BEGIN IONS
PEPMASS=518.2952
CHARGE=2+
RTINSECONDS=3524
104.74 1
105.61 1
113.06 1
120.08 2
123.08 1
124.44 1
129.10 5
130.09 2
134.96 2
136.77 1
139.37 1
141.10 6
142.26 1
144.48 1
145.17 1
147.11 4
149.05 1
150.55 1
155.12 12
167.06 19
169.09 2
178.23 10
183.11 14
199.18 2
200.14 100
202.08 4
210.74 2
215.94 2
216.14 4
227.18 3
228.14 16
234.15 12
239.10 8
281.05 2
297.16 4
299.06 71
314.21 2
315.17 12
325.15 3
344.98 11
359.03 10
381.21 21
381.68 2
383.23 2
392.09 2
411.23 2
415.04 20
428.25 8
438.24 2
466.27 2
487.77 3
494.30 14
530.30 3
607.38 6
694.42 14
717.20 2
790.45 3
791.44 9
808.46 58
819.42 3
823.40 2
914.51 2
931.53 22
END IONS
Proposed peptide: NINSLLFSK (confidence 0.99)
Modifications: none
Molecular formula: C47H78N12O14
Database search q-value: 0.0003
Species: Plasmodium berghei
Observed mass: 1034.576 Da
Order not fixed by the main ion series: N1-I2
Identified fragments: 147.11: y1, 234.15: y2, 381.21: y3, 494.30: y4, 607.38: y5, 694.42: y6, 808.46: y7, 228.14: b2, 129.10: y1-18, 130.09: y1-17, 216.14: y2-18, 790.45: y7-18, 791.44: y7-17, 325.15: b3-17, 200.14: a2, 199.18: int LL-28, 202.08: int NS, 227.18: int LL, 297.16: int INS-18, 314.21: int SLL, 315.17: int INS, 428.25: int INSL, 120.08: imm(F)

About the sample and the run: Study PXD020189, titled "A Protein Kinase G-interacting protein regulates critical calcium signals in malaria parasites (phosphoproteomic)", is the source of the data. Sampled organism(s): Plasmodium berghei ANKA. The sample: strain: ANKA. Digestion enzyme: trypsin. The mass spectrometer used for acquisition was Orbitrap Fusion Lumos.